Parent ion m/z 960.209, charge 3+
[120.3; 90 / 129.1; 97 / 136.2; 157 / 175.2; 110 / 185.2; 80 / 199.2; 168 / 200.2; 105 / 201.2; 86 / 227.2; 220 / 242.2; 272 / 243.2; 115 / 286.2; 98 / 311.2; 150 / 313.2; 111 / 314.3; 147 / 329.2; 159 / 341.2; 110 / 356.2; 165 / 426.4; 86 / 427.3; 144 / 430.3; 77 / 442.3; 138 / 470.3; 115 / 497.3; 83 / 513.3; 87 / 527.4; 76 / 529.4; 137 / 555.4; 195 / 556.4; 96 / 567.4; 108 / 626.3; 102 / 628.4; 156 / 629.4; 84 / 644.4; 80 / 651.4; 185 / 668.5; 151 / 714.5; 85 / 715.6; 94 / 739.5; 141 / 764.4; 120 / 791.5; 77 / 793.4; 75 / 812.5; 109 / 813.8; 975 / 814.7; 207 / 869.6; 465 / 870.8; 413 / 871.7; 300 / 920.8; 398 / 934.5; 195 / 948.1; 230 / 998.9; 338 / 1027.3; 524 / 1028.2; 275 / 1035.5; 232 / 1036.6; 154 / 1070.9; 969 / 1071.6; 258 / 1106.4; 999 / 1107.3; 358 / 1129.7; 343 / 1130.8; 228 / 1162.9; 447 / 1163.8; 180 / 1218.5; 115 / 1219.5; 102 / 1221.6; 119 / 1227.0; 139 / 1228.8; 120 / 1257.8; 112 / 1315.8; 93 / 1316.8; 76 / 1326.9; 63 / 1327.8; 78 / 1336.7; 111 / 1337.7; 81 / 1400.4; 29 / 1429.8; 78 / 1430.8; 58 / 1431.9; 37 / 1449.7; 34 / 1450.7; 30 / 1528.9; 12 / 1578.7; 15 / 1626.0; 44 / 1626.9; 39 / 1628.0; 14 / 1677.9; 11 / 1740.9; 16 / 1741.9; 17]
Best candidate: LLEAQLASGGVVDPVNSVFLPKDVALAR
Confidence: almost certain, 99%
PTMs: none
Calculated monoisotopic mass: 2877.5964 Da
Matched intensity: 58%
Bond coverage: 21 of 27
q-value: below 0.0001
Protein match: Desmoplakin (Dsp, E9Q557)
Neutral mass: 2877.605 Da
Annotation: 120.3 is immonium F, 175.2 is y1, 199.2 is a2, 227.2 is b2, 341.2 is y3-H2O, 356.2 is b3, 427.3 is b4, 430.3 is y4, 527.4 is a5, 529.4 is y5, 555.4 is b5, 556.4 is b5 M+1, 626.3 is y6-H2O, 644.4 is y6, 651.4 is b6-NH3, 668.5 is b6, 714.5 is y21^3, 715.6 is y13^2, 739.5 is b7, 813.8 is y15^2, 869.6 is y8, 920.8 is y17^2, 998.9 is y19^2, 1027.3 is y20^2, 1070.9 is y21^2, 1106.4 is y22^2, 1129.7 is y10, 1130.8 is y10 M+1, 1162.9 is y23^2, 1227.0 is y24^2, 1228.8 is y11, 1315.8 is y12, 1316.8 is y12 M+1, 1326.9 is y26^2, 1429.8 is y13, 1430.8 is y13 M+1, 1449.7 is b15, 1450.7 is b15 M+1, 1528.9 is y14, 1626.0 is y15, 1626.9 is y15 M+1, 1740.9 is y16, 1741.9 is y16 M+1

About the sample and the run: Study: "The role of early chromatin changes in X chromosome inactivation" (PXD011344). Taxonomy: Mus musculus. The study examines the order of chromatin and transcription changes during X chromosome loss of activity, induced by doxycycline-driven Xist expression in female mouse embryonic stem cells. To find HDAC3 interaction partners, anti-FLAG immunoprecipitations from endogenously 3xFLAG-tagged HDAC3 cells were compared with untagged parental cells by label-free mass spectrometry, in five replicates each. Sample conditions: strain: TX1072 female embryonic stem cell line or derived clone; material: embryonic stem cell nuclear extract; extract: anti-FLAG immunoprecipitation, on-bead digest. Enzyme: trypsin. Spectra were acquired by HCD fragmentation; the instrument was Orbitrap Fusion. MS2 resolution: low (0.5 m/z tolerance).